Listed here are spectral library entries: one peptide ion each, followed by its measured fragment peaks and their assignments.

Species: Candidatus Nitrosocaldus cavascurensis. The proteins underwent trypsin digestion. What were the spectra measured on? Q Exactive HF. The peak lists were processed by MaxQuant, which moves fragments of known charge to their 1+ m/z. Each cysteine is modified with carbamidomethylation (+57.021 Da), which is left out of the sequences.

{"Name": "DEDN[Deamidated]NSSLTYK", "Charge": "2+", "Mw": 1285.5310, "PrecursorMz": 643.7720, "mz": [102.055,120.081,129.102,130.086,133.061,136.076,147.113,156.065,157.061,158.964,172.060,174.076,175.119,181.061,185.055,199.071,200.055,202.082,210.283,215.139,217.082,227.066,230.077,237.123,245.077,272.171,282.071,288.118,292.165,300.082,310.176,324.082,325.067,342.093,345.104,360.103,360.150,371.193,375.235,411.223,479.697,504.220,524.307,611.339,626.324,627.309,698.371,795.393,812.409,881.434,882.422,910.416,927.440,1024.457,1025.445,1042.468,1181.486,1223.536,1241.541,1247.618,1250.519,1255.558,1267.553,1285.570], "intensity": [8,3,7,7,3,5,19,3,4,3,4,5,12,22,8,17,4,3,4,4,100,5,5,2,59,25,3,4,3,3,25,3,2,7,7,12,5,3,11,33,2,3,11,15,2,4,42,3,29,3,3,5,41,7,10,61,3,6,11,6,4,4,7,14], "label": ["imm. E","","y1-H2O","y1-NH3","","imm. Y","y1","","","","","","","","","","","int NS","","int LT","a2","b2-H2O","int N[Deamidated]N","","b2","","","","y2-H2O","","y2","","","b3-H2O","int DN[Deamidated]N","b3","","","","y3","","","y4","y5","","","y6","y7-NH3","y7","","","y8-NH3","y8","y9-H2O","y9-NH3","y9","","","","","","","",""]}
Match confidence: 95%